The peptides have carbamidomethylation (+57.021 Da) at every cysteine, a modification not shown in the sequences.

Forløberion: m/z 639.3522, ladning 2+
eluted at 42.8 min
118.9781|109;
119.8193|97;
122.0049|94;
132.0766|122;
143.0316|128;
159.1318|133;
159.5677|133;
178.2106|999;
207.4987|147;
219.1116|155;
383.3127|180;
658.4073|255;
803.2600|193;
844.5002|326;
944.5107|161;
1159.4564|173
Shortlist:
1. AFSQSVQK(+114.04)IR - highly likely
Modified residues: a diglycine remnant of ubiquitin on K8 | Calculated mass: 1276.6888 Da | Matched intensity: 22% | Backbone bonds with an ion: 3 of 9 | Species: Homo sapiens | Neutral mass: 1276.690 Da
Ions assigned:
* 658.4073 = y(4)
* 844.5002 = y(6)
* 219.1116 = b(2)

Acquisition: Sample species: Homo sapiens. Recorded for this sample: strain: HEK293T; material: cells; genotype: mysterin RING finger mutant (H4014N) overexpression; extract: K-ε-GG ubiquitin remnant peptide enrichment. Cleaved with trypsin. Acquisition: HCD on Orbitrap Fusion Lumos.